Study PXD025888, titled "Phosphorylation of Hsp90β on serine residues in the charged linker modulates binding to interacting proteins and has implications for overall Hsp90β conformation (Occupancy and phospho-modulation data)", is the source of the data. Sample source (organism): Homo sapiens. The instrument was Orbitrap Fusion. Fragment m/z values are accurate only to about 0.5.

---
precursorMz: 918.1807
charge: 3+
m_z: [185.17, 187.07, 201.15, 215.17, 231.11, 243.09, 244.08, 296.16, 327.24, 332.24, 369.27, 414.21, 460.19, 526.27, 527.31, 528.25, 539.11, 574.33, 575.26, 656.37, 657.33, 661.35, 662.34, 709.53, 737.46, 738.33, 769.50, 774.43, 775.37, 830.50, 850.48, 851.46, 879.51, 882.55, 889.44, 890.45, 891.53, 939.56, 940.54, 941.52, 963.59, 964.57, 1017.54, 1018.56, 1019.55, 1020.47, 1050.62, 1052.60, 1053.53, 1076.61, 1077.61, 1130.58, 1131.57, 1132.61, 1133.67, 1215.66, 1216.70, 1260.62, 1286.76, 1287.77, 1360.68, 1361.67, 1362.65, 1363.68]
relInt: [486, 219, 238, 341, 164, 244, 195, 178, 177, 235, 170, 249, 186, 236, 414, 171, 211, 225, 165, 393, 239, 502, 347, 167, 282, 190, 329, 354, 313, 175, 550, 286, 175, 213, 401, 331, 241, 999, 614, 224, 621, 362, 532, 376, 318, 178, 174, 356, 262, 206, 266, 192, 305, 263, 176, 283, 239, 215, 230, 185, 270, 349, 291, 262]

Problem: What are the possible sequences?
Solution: THSINALLIIGGFEAYLGLLELSAAR(+10)
How sure: almost certain
Close rivals: none found

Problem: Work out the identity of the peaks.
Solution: 185.17 is y1, 327.24 is y3, 369.27 is b7^2+, 414.21 is y4, 527.31 is y5, 528.25 is y5 isotope, 539.11 is b10^2+, 656.37 is y6, 737.46 is b7, 769.50 is y7 or b15^2+, 850.48 is b8, 851.46 is b8 isotope, 882.55 is y8, 939.56 is y9, 940.54 is y9 isotope, 963.59 is b9, 964.57 is b9 isotope, 1052.60 is y10, 1053.53 is y10 isotope, 1076.61 is b10, 1215.66 is y11, 1216.70 is y11 isotope, 1286.76 is y12, 1287.77 is y12 isotope

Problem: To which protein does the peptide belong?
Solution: ATP-dependent 6-phosphofructokinase, platelet type (PFKP, Q01813), residues 497 to 522.

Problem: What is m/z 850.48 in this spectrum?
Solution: What appears at m/z 850.48 is b8, namely the first 8 residues (THSINALL), charge 1+.

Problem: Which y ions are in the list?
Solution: y1, y3, y4, y5, y6, y8, y9, y10, y11 and y12.